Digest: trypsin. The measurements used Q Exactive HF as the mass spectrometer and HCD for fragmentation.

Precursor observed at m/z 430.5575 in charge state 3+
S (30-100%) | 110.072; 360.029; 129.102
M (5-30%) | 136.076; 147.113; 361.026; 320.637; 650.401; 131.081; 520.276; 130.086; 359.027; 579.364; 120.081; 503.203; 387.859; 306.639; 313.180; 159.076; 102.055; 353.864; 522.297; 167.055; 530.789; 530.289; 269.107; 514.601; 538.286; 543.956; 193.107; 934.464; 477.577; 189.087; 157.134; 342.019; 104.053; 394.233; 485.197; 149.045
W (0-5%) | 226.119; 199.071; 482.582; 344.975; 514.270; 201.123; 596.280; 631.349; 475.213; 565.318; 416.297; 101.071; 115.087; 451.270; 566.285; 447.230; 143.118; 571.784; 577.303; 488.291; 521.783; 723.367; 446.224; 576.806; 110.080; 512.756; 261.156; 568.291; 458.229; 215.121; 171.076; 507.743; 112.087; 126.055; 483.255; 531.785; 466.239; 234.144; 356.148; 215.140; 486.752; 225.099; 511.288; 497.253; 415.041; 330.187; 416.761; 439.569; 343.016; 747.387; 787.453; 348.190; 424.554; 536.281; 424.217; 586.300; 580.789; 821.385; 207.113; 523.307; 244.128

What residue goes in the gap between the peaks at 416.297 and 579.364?
Taking the difference yields 163.067, in agreement with tyrosine (Y), residue mass 163.063.

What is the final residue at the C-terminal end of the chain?
Residue: lysine (K).

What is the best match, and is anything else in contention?
1. HMSFHAYIRK: very high

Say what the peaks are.
104.053: Imm-M | 110.072: Imm-H | 112.087: Imm-R-NH3 | 120.081: Imm-F | 129.102: y1-H2O | 130.086: y1-NH3 | 136.076: Imm-Y | 147.113: y1 | 269.107: b2 | 320.637: b5^2+ | 348.190: internal AYI | 356.148: b6^2+ | 394.233: y6^2+ | 416.297: y3 | 424.554: precursor-H2O^3+ | 475.213: a4 | 485.197: b4-H2O | 503.203: b4 | 511.288: y8^2+ | 568.291: y9-NH3^2+ | 576.806: y9^2+ | 577.303: y9^2+ 13C | 579.364: y4 | 650.401: y5 | 787.453: y6

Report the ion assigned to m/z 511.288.
It is y8^2+ at m/z 511.288: the last 8 residues (SFHAYIRK), charge 2+.

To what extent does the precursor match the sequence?
Against the calculated m/z of 430.5572, the error is +0.6 ppm.

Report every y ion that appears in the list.
y1, y3, y4, y5, y6, y8 and y9.